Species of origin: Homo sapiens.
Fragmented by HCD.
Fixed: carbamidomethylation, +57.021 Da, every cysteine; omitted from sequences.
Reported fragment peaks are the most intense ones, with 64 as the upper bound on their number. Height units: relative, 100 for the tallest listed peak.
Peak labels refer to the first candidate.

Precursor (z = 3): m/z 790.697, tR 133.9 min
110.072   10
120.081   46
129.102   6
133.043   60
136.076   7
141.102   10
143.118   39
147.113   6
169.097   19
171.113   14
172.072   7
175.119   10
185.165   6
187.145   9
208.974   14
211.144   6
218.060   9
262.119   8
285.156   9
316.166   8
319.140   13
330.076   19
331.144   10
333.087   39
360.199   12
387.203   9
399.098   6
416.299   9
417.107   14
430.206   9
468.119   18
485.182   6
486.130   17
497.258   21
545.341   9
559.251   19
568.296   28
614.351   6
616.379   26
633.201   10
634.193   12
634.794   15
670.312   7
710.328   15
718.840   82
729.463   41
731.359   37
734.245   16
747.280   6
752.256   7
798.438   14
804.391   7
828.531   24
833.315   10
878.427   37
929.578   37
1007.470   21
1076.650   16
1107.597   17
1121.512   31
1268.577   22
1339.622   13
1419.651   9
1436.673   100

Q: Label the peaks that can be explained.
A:
- 110.072: immonium H
- 120.081: immonium F
- 133.043: immonium C(cam)
- 136.076: immonium Y
- 141.102: internal PA-CO
- 143.118: a2
- 169.097: internal PA
- 171.113: b2
- 172.072: internal NG
- 175.119: y1
- 211.144: internal LP
- 218.060: internal CG
- 262.119: internal FN
- 285.156: internal NGL
- 316.166: internal PAF
- 319.140: internal FNG
- 331.144: b3
- 333.087: internal CGD
- 360.199: y3
- 430.206: internal PAFN
- 485.182: b5-H2O
- 497.258: y4
- 559.251: internal PAFNE
- 568.296: y5
- 634.794: y10²⁺
- 670.312: y11²⁺
- 710.328: y12-NH3²⁺
- 718.840: y12²⁺
- 731.359: y6
- 747.280: b7-NH3
- 878.427: y7
- 1007.470: y8
- 1121.512: y9
- 1268.577: y10
- 1339.622: y11
- 1419.651: y12-NH3
- 1436.673: y12

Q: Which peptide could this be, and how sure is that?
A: GLCGDFNGLPAFNEFYAHNAR
How sure: 99%
Alternative assignments: none close

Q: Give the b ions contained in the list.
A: b2 and b3.

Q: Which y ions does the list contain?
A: y1, y3, y4, y5, y6, y7, y8, y9, y10, y11 and y12.

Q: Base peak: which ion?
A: Peak m/z 1436.673 -> y12: the last 12 residues (PAFNEFYAHNAR), charge 1+.